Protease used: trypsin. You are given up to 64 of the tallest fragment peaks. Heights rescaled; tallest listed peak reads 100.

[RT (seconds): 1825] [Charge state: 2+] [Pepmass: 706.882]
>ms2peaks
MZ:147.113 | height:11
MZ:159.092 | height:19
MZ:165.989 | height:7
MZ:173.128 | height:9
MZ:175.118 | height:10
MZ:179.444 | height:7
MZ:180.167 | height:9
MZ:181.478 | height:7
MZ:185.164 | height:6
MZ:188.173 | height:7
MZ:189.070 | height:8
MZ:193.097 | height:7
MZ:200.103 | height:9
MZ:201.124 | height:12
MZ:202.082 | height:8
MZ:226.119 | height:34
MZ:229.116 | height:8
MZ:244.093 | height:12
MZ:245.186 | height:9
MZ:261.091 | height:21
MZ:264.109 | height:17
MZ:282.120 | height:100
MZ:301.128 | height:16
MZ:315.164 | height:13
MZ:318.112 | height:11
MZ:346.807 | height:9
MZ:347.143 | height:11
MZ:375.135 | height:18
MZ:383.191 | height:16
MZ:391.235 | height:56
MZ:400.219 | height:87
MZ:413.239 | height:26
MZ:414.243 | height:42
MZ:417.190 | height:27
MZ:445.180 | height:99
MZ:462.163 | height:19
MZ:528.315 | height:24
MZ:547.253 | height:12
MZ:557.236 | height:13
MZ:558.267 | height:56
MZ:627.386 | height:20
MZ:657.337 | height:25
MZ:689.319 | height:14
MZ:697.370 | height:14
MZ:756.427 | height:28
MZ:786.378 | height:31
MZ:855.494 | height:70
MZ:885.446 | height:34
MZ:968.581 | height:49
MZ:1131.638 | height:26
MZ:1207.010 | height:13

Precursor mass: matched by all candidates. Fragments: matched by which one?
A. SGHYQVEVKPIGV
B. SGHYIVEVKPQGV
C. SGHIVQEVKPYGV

B fits best. How many b and y ions match? 4 for A, 13 for B and 2 for C.

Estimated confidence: very high, 99%
Annotation:
- 400.219: y4
- 528.315: y5
- 627.386: y6
- 756.427: y7
- 855.494: y8
- 968.581: y9
- 1131.638: y10
- 282.120: b3
- 445.180: b4
- 558.267: b5
- 657.337: b6
- 786.378: b7
- 885.446: b8
- 383.191: y4-17
- 264.109: b3-18
- 417.190: a4
- 201.124: VE-28 internal
- 226.119: PQ internal
- 229.116: VE internal
- 301.128: HY internal